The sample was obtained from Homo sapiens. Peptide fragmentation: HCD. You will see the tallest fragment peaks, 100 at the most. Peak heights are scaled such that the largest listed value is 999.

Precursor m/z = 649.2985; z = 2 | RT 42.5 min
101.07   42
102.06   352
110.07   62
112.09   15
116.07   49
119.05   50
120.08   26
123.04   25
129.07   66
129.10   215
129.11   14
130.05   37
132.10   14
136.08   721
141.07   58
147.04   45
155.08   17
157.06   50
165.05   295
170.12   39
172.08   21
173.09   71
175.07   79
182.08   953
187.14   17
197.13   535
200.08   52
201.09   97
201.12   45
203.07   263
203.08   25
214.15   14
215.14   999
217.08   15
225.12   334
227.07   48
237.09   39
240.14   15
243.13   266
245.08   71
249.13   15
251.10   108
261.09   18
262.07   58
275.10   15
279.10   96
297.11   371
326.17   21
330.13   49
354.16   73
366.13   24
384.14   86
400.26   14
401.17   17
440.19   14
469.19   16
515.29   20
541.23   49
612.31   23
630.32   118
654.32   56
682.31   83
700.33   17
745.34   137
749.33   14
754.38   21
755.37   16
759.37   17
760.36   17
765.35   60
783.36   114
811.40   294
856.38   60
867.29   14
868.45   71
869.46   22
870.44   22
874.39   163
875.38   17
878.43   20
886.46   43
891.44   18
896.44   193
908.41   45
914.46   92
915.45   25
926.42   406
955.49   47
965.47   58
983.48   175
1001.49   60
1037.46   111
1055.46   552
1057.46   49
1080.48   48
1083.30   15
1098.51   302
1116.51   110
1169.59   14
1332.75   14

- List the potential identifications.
  * Q(+0.98)LEDGRTLSDY	99%

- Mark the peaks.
  a1 102.06 | imm R-NH3 112.09 | imm Y 136.08 | int(SD-CO) 175.07 | y1 182.08 | int(LS) 201.12 | int(SD) 203.07 | a2 215.14 | int(ED-CO) 217.08 | b2-H2O 225.12 | int(ED-H2O) 227.07 | b2 243.13 | int(ED) 245.08 | y2-H2O 279.10 | y2 297.11 | b3-H2O 354.16 | y3-H2O 366.13 | y3 384.14 | b4-H2O 469.19 | b6-H2O 682.31 | b6 700.33 | y6 754.38 | b7-H2O 783.36 | y7 811.40 | a8 886.46 | b8-H2O 896.44 | y8-H2O 908.41 | b8 914.46 | y8 926.42 | b9-H2O 983.48 | b9 1001.49 | y9-H2O 1037.46 | y9 1055.46 | b10-H2O 1098.51 | b10 1116.51

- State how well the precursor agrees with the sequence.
  The theoretical value, m/z 649.2990, yields a relative error of -0.7 ppm.

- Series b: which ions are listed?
  b2, b6, b8, b9 and b10.

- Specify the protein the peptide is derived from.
  Ubiquitin-ribosomal protein eL40 fusion protein (UBA52, P62987), residues 49 to 59 (shared; other genes: 3).